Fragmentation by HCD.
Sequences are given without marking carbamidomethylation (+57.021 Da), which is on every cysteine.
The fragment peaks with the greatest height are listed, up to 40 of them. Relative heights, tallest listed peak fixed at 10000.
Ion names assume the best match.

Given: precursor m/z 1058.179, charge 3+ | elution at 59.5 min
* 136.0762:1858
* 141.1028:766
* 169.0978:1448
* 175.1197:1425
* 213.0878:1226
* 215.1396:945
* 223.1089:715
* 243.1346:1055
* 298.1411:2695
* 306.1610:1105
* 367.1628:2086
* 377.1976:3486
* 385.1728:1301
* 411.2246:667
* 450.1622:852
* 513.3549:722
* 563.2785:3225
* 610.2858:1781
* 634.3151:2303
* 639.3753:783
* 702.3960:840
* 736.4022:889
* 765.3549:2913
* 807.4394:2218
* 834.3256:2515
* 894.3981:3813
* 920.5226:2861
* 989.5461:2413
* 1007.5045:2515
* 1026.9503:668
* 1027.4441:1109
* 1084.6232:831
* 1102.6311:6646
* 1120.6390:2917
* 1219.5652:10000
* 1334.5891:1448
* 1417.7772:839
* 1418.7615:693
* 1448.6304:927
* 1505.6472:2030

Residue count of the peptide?
29 amino acid residues.

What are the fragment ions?
175.1197 (y1); 306.1610 (y2); 377.1976 (y3); 563.2785 (y4); 634.3151 (y5); 765.3549 (y6); 894.3981 (y7); 1219.5652 (y10); 610.2858 (y10(2+)); 1334.5891 (y11); 1448.6304 (y12); 1505.6472 (y13); 1026.9503 (y18(2+)); 243.1346 (b2); 736.4022 (b7); 807.4394 (b8); 920.5226 (b9); 1120.6390 (b11); 1417.7772 (b14); 411.2246 (b4-H2O); 989.5461 (b10-H2O); 1102.6311 (b11-H2O); 215.1396 (a2); 141.1028 (int PA-CO); 169.0978 (int PA); 213.0878 (int DP); 298.1411 (int PAE); 385.1728 (int PAES); 450.1622 (int YGND); 136.0762 (immonium Y); 1027.4441 (y18(2+) 13C)

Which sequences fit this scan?
ELVSVAHALSLPAESYGNDPDIEMAWAMR
Reliability: 99%

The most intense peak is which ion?
The ion y10 gives the peak at m/z 1219.5652; it corresponds to the last 10 residues (PDIEMAWAMR), charge 1+.